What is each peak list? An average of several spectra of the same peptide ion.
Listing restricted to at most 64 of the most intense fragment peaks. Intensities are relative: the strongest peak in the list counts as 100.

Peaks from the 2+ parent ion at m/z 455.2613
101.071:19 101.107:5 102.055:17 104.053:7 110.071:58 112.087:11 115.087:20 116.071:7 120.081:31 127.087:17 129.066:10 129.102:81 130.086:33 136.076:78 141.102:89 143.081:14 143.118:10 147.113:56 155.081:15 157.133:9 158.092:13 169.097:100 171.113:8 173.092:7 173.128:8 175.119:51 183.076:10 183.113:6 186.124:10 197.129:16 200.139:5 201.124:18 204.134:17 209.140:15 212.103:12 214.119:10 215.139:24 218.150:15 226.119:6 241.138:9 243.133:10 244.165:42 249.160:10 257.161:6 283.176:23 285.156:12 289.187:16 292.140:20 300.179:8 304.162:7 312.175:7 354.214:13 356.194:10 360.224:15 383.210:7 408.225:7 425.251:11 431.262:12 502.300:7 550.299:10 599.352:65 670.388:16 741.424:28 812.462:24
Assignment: PAAAPAAAAAK
P(correct): 0.99
Mods: none
Elemental formula: C40H68N12O12
Explained intensity: 47%
Source protein: Dihydrolipoyllysine-residue acetyltransferase component of pyruvate dehydrogenase complex (aceF, P06959)
Protein positions: 96-106
Order not fixed by the main ion series: none
Peak identities:
101.071 19 unassigned
101.107 5 K immonium
102.055 17 unassigned
104.053 7 unassigned
110.071 58 unassigned
112.087 11 unassigned
115.087 20 unassigned
116.071 7 unassigned
120.081 31 unassigned
127.087 17 unassigned
129.066 10 unassigned
129.102 81 y1-H2O+
130.086 33 y1-NH3+
136.076 78 unassigned
141.102 89 a2+
143.081 14 unassigned
143.118 10 unassigned
147.113 56 y1+
155.081 15 unassigned
157.133 9 unassigned
158.092 13 unassigned
169.097 100 b2+
171.113 8 unassigned
173.092 7 unassigned
173.128 8 unassigned
175.119 51 unassigned
183.076 10 unassigned
183.113 6 unassigned
186.124 10 unassigned
197.129 16 unassigned
200.139 5 y2-H2O+
201.124 18 y2-NH3+
204.134 17 unassigned
209.140 15 unassigned
212.103 12 unassigned
214.119 10 int. AAA
215.139 24 unassigned
218.150 15 y2+
226.119 6 unassigned
241.138 9 unassigned
243.133 10 unassigned
244.165 42 unassigned
249.160 10 unassigned
257.161 6 unassigned
283.176 23 unassigned
285.156 12 int. AAAA
289.187 16 y3+
292.140 20 unassigned
300.179 8 y7++
304.162 7 unassigned
312.175 7 unassigned
354.214 13 unassigned
356.194 10 unassigned
360.224 15 y4+
383.210 7 unassigned
408.225 7 b5+
425.251 11 unassigned
431.262 12 y5+
502.300 7 y6+
550.299 10 b7+
599.352 65 y7+
670.388 16 y8+
741.424 28 y9+
812.462 24 y10+

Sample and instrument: This sample is of Escherichia coli origin. For these spectra the fragmentation method was HCD.